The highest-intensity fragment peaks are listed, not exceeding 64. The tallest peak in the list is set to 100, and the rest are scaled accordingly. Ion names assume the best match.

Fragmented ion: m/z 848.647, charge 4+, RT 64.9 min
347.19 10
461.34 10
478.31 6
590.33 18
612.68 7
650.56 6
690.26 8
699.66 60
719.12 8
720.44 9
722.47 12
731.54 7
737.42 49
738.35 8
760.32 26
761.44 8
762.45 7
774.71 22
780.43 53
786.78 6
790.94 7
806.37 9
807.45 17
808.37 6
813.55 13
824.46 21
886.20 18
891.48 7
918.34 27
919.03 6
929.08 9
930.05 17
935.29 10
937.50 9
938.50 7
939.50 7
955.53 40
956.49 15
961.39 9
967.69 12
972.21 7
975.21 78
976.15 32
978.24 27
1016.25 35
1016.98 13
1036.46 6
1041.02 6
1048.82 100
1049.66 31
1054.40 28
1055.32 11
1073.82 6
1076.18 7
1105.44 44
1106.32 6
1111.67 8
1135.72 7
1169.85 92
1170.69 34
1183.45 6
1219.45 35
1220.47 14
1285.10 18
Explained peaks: 347.19 (y(3) +N(deam)GR) | 461.34 (y(4) +N) | 590.33 (y(5) +E) | 737.42 (y(6) +M(ox)) | 824.46 (y(7) +S) | 955.53 (y(8) +M) | 478.31 (y(8)(2+)) | 1183.45 (y(10) +EV) | 722.47 (y(12)(2+) +FL) | 1016.98 (y(17)(2+)) | 918.34 (b(16)(2+)) | 975.21 (b(17)(2+) +N) | 1048.82 (b(18)(2+) +F) | 699.66 (b(18)(3+)) | 1105.44 (b(19)(2+) +L) | 1169.85 (b(20)(2+) +E) | 780.43 (b(20)(3+)) | 1219.45 (b(21)(2+) +V) | 813.55 (b(21)(3+)) | 1285.10 (b(22)(2+) +M) | 886.20 (b(23)(3+) +S) | 978.24 (b(25)(3+) +M(ox)E) | 1016.25 (b(26)(3+) +N) | 720.44 (y(6)-NH3) | 806.37 (y(7)-H2O) | 807.45 (y(7)-NH3) | 937.50 (y(8)-H2O) | 1036.46 (y(9)-H2O) | 738.35 (y(6)+i) | 808.37 (y(7)-NH3+i) | 956.49 (y(8)+i)
Proposed peptide: GRFPLYNLGFGHNVDFNFLEVMSM(ox)ENN(deam)GR, probability 0.90 or GRFPLYNLGFGHNVDFNFLEVMSM(ox)EN(deam)NGR, probability 0.05
These differ only in where the modification sits.
Modified residues: oxidation on M24 and deamidation on N27 | Formula: C151H219N41O45S2 | Intensity explained: 69% | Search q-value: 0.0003 | Order taken from the database: G1-H12, N13-F16, N27-R29

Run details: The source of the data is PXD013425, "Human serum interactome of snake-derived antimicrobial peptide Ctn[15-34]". The sample derives from Homo sapiens. Enzymatic digestion was performed using trypsin. The instrument was LTQ Orbitrap Velos, and the fragmentation method was CID. Fragments were measured at unit resolution, so match them within 0.5 m/z.